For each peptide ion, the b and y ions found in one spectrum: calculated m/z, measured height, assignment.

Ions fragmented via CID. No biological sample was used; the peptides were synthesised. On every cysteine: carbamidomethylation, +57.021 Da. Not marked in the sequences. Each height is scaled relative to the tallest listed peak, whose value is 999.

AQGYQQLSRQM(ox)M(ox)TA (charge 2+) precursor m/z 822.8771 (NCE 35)
- 257.1244 | 30 <b3>;
- 338.1380 | 70 <y3>;
- 420.1878 | 60 <b4>;
- 485.1734 | 190 <y4>;
- 548.2463 | 100 <b5>;
- 549.2575 | 30 <y9++>;
- 613.2320 | 200 <y5>;
- 654.3117 | 150 <b11++>;
- 676.3049 | 110 <b6>;
- 694.8185 | 50 <y11++>;
- 723.3292 | 310 <y12++>;
- 727.8294 | 679 <b12++>;
- 769.3331 | 999 <y6>;
- 778.3532 | 929 <b13++>;
- 787.3585 | 120 <y13++>;
- 789.3890 | 280 <b7>;
- 856.3652 | 719 <y7>;
- 876.4210 | 120 <b8>;
- 969.4492 | 260 <y8>;
- 1032.5221 | 450 <b9>;
- 1097.5078 | 210 <y9>;
- 1160.5807 | 360 <b10>;
- 1225.5664 | 190 <y10>;
- 1307.6161 | 240 <b11>;
- 1445.6511 | 60 <y12>

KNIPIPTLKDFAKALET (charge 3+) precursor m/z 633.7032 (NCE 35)
- 227.1446 | 31 <b4++>;
- 243.1452 | 138 <b2>;
- 249.1081 | 15 <y2>;
- 283.6867 | 46 <b5++>;
- 356.2292 | 154 <b3>;
- 362.1922 | 31 <y3>;
- 382.7369 | 77 <b7++>;
- 390.2185 | 46 <y7++>;
- 433.2293 | 46 <y4>;
- 439.2789 | 46 <b8++>;
- 447.7320 | 61 <y8++>;
- 453.2820 | 108 <b4>;
- 503.3264 | 123 <b9++>;
- 511.7795 | 46 <y9++>;
- 560.8398 | 230 <b10++>;
- 561.3243 | 200 <y5>;
- 566.3661 | 938 <b5>;
- 568.3215 | 200 <y10++>;
- 618.8453 | 845 <y11++>;
- 663.4188 | 46 <b6>;
- 667.3718 | 108 <y12++>;
- 669.8926 | 77 <b12++>;
- 723.9138 | 61 <y13++>;
- 733.9401 | 123 <b13++>;
- 764.4665 | 307 <b7>;
- 769.4587 | 154 <b14++>;
- 772.4401 | 999 <y14++>;
- 779.4298 | 123 <y7>;
- 826.0007 | 246 <b15++>;
- 828.9822 | 461 <y15++>;
- 877.5505 | 92 <b8>;
- 886.0037 | 430 <y16++>;
- 890.5220 | 507 <b16++>;
- 894.4567 | 154 <y8>;
- 1022.5517 | 46 <y9>;
- 1120.6725 | 31 <b10>;
- 1135.6357 | 15 <y10>;
- 1333.7362 | 31 <y12>

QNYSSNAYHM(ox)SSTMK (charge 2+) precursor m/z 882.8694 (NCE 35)
- 466.2330 | 48 <y4>;
- 553.2650 | 380 <y5>;
- 580.2361 | 48 <b5>;
- 680.2870 | 48 <y12++>;
- 700.3004 | 95 <y6>;
- 761.8187 | 95 <y13++>;
- 809.8167 | 143 <b14++>;
- 818.8401 | 999 <y14++>;
- 837.3593 | 333 <y7>;
- 1000.4227 | 95 <y8>;
- 1065.4385 | 48 <b9>;
- 1071.4598 | 48 <y9>;
- 1185.5027 | 95 <y10>;
- 1272.5348 | 48 <y11>

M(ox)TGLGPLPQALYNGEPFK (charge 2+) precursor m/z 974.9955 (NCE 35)
- 306.1118 | 30 <b3>;
- 391.2340 | 200 <y3>;
- 419.1959 | 70 <b4>;
- 476.2173 | 40 <b5>;
- 520.2766 | 10 <y4>;
- 573.2701 | 20 <b6>;
- 577.2980 | 90 <y5>;
- 632.3220 | 80 <y11++>;
- 686.3542 | 110 <b7>;
- 691.3409 | 130 <y6>;
- 737.3904 | 50 <y13++>;
- 765.9012 | 90 <y14++>;
- 822.4432 | 60 <y15++>;
- 850.9540 | 260 <y16++>;
- 854.4043 | 190 <y7>;
- 911.4655 | 80 <b9>;
- 967.4883 | 70 <y8>;
- 1038.5255 | 130 <y9>;
- 1095.5867 | 80 <b11>;
- 1166.5841 | 20 <y10>;
- 1258.6500 | 60 <b12>;
- 1263.6368 | 999 <y11>;
- 1372.6930 | 40 <b13>;
- 1376.7208 | 20 <y12>;
- 1429.7144 | 10 <b14>;
- 1473.7737 | 360 <y13>;
- 1530.7952 | 390 <y14>;
- 1558.7570 | 140 <b15>;
- 1643.8792 | 30 <y15>;
- 1700.9006 | 20 <y16>

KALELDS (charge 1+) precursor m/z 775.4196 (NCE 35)
- 313.2234 | 70 <b3>;
- 334.1609 | 30 <y3>;
- 442.2660 | 150 <b4>;
- 463.2035 | 10 <y4>;
- 555.3501 | 450 <b5>;
- 576.2875 | 100 <y5>;
- 647.3246 | 30 <y6>;
- 670.3770 | 999 <b6>